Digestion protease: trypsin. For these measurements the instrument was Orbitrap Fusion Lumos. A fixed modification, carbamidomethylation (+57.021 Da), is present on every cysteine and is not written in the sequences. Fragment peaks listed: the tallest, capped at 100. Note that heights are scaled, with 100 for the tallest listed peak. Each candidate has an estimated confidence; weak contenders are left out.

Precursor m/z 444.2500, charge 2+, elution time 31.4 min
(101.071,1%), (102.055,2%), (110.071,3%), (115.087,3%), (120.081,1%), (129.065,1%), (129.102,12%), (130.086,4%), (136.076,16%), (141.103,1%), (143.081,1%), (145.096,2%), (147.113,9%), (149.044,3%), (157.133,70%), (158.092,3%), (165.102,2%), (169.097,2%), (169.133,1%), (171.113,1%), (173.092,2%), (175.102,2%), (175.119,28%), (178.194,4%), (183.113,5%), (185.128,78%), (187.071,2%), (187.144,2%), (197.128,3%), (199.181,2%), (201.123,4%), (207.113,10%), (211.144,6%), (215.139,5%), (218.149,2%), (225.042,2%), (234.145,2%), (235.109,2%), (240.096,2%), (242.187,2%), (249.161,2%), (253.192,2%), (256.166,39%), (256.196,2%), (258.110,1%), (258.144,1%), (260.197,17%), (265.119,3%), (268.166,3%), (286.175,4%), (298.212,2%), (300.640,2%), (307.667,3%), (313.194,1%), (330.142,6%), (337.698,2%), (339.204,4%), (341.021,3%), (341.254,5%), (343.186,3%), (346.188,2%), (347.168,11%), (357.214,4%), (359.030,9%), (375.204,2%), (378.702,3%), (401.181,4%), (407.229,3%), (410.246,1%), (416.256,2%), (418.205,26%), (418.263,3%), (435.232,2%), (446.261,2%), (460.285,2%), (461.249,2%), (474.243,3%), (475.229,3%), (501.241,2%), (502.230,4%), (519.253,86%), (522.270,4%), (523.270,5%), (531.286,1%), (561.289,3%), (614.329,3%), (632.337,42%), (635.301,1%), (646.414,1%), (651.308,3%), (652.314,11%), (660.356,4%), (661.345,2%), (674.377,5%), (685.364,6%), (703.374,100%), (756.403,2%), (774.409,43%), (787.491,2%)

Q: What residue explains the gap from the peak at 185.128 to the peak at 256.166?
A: Delta = 71.038; match: alanine (A) (residue mass 71.037).

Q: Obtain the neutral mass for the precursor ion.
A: From (m/z − 1.00728) × 2 we get 886.485 Da.

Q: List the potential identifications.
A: LAALTAGDR
Certainty: 99%

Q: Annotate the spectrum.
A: 101.071 int(AG-28); 115.087 int(AA-28); 129.065 int(AG); 143.081 int(AA); 145.096 int(TA-28); 157.133 a2; 158.092 y1-17; 173.092 int(TA); 175.119 y1; 185.128 b2; 187.144 int(LT-28); 197.128 int(LT-18); 215.139 int(LT); 256.166 b3; 268.166 int(ALT-18); 286.175 int(ALT); 307.667 y6-18^2; 330.142 y3-17; 343.186 y7-18^2; 347.168 y3; 357.214 int(AALT); 378.702 y8-18^2; 401.181 y4-17; 418.205 y4; 501.241 y5-18; 502.230 y5-17; 519.253 y5; 614.329 y6-18; 632.337 y6; 685.364 y7-18; 703.374 y7; 756.403 y8-18; 774.409 y8

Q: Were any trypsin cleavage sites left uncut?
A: There are none.

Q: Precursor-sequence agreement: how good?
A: Theory gives m/z 444.2509; the error is then -2.0 ppm.

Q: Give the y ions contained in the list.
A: y1, y3, y4, y5, y6, y7 and y8.

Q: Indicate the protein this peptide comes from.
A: Carnitine O-palmitoyltransferase 1, liver isoform (CPT1A, P50416), residues 380 to 388.